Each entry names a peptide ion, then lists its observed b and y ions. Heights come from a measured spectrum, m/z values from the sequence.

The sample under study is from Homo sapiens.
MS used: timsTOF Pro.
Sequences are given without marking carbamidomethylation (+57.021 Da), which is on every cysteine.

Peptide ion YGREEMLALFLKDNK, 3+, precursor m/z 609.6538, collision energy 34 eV
261.156 65 y2
376.183 89 y3
377.193 30 b3
383.663 68 b6++
504.278 62 y4
617.362 58 y5
635.278 28 b5
662.342 91 b11++
764.430 65 y6
766.319 42 b6
877.514 100 y7
879.403 75 b7
948.551 62 y8
950.440 47 b8
1061.635 7 y9
1063.524 54 b9
1450.761 6 y12

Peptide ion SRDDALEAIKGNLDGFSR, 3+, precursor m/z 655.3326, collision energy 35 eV
359.167 6 b3
394.183 47 b7++
429.701 51 b8++
466.241 57 y4
474.194 54 b4
497.259 69 y9++
545.231 31 b5
578.801 61 b11++
581.268 36 y5
635.823 75 b12++
658.315 100 b6
694.352 56 y6
787.358 6 b7
808.395 34 y7
858.395 34 b8
865.416 99 y8
971.479 46 b9
993.511 32 y9

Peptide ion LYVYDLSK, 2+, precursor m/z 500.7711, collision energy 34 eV
347.229 98 y3
462.256 89 y4
625.319 46 y5
724.388 85 y6
887.451 100 y7

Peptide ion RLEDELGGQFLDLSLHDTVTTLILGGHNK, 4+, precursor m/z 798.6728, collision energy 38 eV
261.156 42 y2
369.716 30 y7++
398.215 15 y3
407.209 100 b7++
499.749 29 b9++
512.258 44 y5
514.262 74 b4
527.306 33 y10++
625.342 81 y6
627.364 27 y12++
643.305 4 b5
687.338 21 b12++
738.426 31 y7
753.407 30 y14++
756.389 11 b6
787.396 33 b14++
813.410 18 b7
851.510 22 y8
853.465 23 y16++
870.432 8 b8
952.557 9 y9
967.521 49 y18++
969.981 21 b17++
998.490 9 b9
1020.505 25 b18++
1024.063 28 y19++
1053.605 19 y10
1070.039 3 b19++
1097.597 22 y20++
1145.559 25 b10
1171.087 36 b21++
1190.137 31 y22++
1218.648 22 y23++
1227.629 3 b22++
1368.748 20 y13
1373.670 18 b12
1486.754 28 b13

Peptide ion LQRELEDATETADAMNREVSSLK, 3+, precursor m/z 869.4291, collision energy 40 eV
884.447 91 b7
932.516 67 y8
1056.532 60 b9
1134.594 70 y10
1174.045 100 b21++

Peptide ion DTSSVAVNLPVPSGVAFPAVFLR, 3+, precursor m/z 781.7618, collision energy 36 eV
425.253 86 y7++
490.214 48 b5
561.251 43 b6
630.859 49 y12++
660.320 67 b7
702.430 45 y6
728.919 47 y14++
887.447 49 b9
920.535 33 y8
984.500 100 b10
1019.604 23 y9
1020.586 38 y20++
1076.625 51 y10
1163.657 64 y11
1180.621 56 b12
1260.710 42 y12
1324.674 34 b14

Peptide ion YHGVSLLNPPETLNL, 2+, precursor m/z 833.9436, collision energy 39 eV
457.219 73 b4
544.251 100 b5
657.336 92 b6
686.372 55 y6
770.420 85 b7
783.425 67 y7
884.462 97 b8
981.515 53 b9
1078.568 94 b10

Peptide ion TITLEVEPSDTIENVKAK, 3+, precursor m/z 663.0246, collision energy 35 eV
147.113 6 y1
215.139 76 b2
601.325 100 y11++
688.399 51 y6
836.444 35 y15++
902.531 33 y8
1201.642 22 y11
1330.685 54 y12

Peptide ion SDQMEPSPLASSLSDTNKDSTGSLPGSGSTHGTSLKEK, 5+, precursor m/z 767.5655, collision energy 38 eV
331.125 55 b3
462.165 39 b4
591.208 69 b5
644.828 100 y13++
688.261 67 b6
693.355 87 y14++
705.414 8 y6
762.436 48 y7
775.293 28 b7
793.413 15 y16++
821.923 92 y17++
899.495 18 y8
1144.596 50 y11
1230.531 32 b12
1343.615 51 b13

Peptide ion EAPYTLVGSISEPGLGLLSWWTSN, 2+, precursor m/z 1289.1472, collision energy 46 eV
461.203 79 b4
507.220 26 y4
675.335 27 b6
693.299 53 y5
774.403 100 b7
780.331 62 y6
893.415 77 y7
918.457 41 b9
1031.541 38 b10
1063.521 69 y9
1118.573 44 b11
1247.615 55 b12
1330.679 91 y12